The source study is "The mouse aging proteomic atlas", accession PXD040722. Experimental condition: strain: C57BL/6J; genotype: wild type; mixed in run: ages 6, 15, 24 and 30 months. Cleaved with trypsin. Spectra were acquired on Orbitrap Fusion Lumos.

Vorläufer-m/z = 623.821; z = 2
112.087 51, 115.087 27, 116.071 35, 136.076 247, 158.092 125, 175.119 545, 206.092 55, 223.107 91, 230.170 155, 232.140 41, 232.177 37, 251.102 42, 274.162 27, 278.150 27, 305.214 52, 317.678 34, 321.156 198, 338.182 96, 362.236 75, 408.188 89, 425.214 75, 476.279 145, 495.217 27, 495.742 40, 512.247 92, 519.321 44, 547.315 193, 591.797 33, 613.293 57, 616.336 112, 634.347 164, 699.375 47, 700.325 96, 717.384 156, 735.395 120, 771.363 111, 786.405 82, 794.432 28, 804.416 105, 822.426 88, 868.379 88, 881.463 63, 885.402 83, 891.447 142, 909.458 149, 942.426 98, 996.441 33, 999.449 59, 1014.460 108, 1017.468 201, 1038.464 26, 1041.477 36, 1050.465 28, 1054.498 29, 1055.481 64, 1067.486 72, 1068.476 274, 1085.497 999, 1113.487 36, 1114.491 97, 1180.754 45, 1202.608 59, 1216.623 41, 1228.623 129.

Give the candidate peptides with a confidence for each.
{"[+304.2071]-GNASTSSYR": "99%"}

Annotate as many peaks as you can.
112.09 R-NH3 immonium, 136.08 Y immonium, 158.09 y1-NH3, 175.12 y1, 223.11 internal SY-CO, 251.10 internal SY, 305.21 cleaved tag, 321.16 y2-NH3, 338.18 y2, 362.24 b1, 408.19 y3-NH3, 425.21 y3, 476.28 b2, 495.22 y4-NH3, 512.25 y4, 519.32 a3, 547.32 b3, 613.29 y5, 616.34 b4-H2O, 634.35 b4, 700.33 y6, 717.38 b5-H2O, 735.40 b5, 771.36 y7, 794.43 a6, 804.42 b6-H2O, 822.43 b6, 868.38 y8-NH3, 881.46 a7, 885.40 y8, 891.45 b7-H2O, 909.46 b7

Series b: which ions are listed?
b1, b2, b3, b4, b5, b6 and b7.

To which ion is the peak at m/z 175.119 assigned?
m/z 175.119 is assigned as y1, that is, the last residue (R), charge 1+.

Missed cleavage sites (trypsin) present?
The peptide contains none.